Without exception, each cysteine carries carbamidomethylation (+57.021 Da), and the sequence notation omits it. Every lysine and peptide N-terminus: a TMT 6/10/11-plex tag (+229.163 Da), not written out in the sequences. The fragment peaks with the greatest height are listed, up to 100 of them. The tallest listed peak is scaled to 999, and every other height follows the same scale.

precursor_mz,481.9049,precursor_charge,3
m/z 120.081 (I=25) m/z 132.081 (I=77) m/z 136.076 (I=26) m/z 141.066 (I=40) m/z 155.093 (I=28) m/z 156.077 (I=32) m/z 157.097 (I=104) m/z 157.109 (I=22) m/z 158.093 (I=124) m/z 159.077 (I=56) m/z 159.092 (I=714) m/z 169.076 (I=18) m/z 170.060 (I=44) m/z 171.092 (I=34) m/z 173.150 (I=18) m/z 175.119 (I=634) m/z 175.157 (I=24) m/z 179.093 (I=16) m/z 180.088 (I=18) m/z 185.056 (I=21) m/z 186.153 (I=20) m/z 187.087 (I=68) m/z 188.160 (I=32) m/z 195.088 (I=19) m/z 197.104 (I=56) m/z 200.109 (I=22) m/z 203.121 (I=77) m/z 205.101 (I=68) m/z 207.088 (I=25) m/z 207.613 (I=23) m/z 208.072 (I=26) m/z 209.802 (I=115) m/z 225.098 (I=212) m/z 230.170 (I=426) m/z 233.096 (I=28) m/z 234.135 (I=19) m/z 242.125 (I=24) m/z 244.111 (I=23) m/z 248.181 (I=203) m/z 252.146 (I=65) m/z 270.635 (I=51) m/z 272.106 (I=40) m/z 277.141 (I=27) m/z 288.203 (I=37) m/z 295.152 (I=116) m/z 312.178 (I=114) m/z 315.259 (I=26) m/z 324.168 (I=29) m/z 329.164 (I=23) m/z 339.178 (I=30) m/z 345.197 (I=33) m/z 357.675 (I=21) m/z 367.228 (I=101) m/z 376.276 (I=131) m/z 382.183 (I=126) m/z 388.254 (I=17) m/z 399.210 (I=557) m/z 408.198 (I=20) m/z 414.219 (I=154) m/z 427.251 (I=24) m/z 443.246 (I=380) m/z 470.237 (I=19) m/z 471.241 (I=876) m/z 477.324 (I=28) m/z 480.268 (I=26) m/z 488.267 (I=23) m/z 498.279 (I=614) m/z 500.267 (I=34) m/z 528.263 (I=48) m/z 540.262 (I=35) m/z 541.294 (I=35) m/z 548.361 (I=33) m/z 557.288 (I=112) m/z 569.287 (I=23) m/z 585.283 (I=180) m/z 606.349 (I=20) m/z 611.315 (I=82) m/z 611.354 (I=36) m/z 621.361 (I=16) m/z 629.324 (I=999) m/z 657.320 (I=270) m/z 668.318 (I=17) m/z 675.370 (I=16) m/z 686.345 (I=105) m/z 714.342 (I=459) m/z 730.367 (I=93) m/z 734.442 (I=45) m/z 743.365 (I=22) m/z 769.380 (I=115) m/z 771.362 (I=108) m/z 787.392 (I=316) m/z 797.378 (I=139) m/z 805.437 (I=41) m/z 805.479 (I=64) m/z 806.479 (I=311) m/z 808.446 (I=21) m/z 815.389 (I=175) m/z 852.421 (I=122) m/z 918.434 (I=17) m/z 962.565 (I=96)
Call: SN(-17.03)GWGTMVSHR (0.75); alternatively another sequence or form (0.25)
Observed mass: 1442.693 Da
Interpreted peaks: y1 (175.119), y2 (312.178), y3 (399.210), y3++ (200.109), y4 (498.279), y5 (629.324), y6 (730.367), y7 (787.392), b2 (414.219), b3 (471.241), b4 (657.320), b5 (714.342), b6 (815.389), y1-H2O (157.109), y1-NH3 (158.093), y2-NH3 (295.152), y3-NH3 (382.183), y4-H2O (480.268), y7-H2O (769.380), b6-H2O (797.378), a3 (443.246), a5 (686.345), internal GT-H2O (141.066), internal GT (159.077), internal SH-CO (197.104), internal TM-CO (205.101), internal SH-H2O (207.088), internal SH (225.098), internal TM (233.096), internal VSH (324.168), imm(W) (159.092), whole tag (230.170)

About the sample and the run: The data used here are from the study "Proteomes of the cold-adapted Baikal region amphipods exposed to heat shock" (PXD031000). Experimental condition: organism: Eulimnogammarus verrucosus; material: whole body; mixed conditions: heat shock (24.6 °C, 24 h), control 6 °C before and after exposition, pooled reference. The proteins underwent trypsin digestion. Which instrument? Q Exactive. Fragment m/z values are singly charged equivalents where a charge could be assigned, and as recorded otherwise.